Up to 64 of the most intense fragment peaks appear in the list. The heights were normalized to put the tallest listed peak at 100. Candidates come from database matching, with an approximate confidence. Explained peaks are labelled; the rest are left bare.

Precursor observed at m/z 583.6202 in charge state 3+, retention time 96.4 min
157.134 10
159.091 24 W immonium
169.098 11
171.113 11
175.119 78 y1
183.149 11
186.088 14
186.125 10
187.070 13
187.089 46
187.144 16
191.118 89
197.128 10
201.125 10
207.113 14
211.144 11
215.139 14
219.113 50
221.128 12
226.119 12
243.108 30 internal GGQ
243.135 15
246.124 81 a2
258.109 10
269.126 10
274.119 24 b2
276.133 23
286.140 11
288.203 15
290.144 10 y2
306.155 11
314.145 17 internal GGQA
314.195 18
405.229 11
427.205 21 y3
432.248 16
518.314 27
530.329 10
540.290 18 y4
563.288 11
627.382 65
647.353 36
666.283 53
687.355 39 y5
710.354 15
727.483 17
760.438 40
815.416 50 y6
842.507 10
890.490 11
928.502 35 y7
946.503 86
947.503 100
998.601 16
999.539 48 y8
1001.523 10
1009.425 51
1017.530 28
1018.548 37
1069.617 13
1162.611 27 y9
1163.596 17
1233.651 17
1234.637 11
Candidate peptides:
  SWGGQAYAIQFLHDR [confident]
Modified residues: none
Mass error: -2.4 ppm
Bond coverage: 10 of 14
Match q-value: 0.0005
Source protein: D-glycero-beta-D-manno-heptose 1-phosphate adenylyltransferase (hldC, Q1LSB4)
Residues: 137-151
Measured neutral mass: 1747.839 Da
Probably co-isolated: FAGELEIVMR [z=2] - b2 219.113, b3 276.133, y3 405.229, y4 518.314, y5 647.353, y6 760.438, y8 946.503

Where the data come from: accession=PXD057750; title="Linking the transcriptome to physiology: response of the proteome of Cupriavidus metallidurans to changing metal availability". Derived from Cupriavidus metallidurans CH34. Experimental condition: medium: Tris-buffered mineral salt medium with sodium gluconate. Digestion: trypsin. Data were collected with HCD fragmentation on Orbitrap Exploris 480.